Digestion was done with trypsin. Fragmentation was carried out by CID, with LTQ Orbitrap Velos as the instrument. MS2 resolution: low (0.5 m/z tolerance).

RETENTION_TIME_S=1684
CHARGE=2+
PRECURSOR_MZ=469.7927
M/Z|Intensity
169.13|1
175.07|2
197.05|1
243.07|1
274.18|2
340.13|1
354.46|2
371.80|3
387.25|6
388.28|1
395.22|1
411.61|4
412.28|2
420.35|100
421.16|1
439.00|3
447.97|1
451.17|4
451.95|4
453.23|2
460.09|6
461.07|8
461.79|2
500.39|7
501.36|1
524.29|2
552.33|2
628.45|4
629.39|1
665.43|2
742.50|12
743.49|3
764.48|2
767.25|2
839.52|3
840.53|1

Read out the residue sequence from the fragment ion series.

The precursor ion at m/z 469.7927 carries charge 2+, so its neutral mass is 937.571 Da.

y series, C-terminal end first, starting from the mass of water plus a proton (19.018):
y2 274.18: +255.16 = maybe R + V; order not shown
y3 387.25: +113.07 = L/I
y4 500.39: +113.14 = L/I
y5 628.45: +128.06 = K/Q
y6 742.50: +114.05 = N
y7 839.52: +97.02 = P
From the end of the y ladder to the whole peptide (MH+): 99.06 = V

With a proton (1.007) as the starting point, the b ladder from the N-terminus reads:
b 552.33: +551.32 = an unread stretch
b 665.43: +113.10 = L/I
b 764.48: +99.05 = V
From the last b ion to the whole peptide (MH+ - H2O): 156.09 = R

The peptide in the match is VPNQILVR, at 937.571 Da by calculation. Caveat: nothing in these steps tells L from I or K from Q.

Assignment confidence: 99%
Assigned peaks: 274.18 is y2, 371.80 is y6²⁺, 387.25 is y3, 388.28 is y3 M+1, 420.35 is y7²⁺, 461.07 is precursor-H2O²⁺, 500.39 is y4, 501.36 is y4 M+1, 552.33 is b5, 628.45 is y5, 629.39 is y5 M+1, 665.43 is b6, 742.50 is y6, 743.49 is y6 M+1, 764.48 is b7, 839.52 is y7, 840.53 is y7 M+1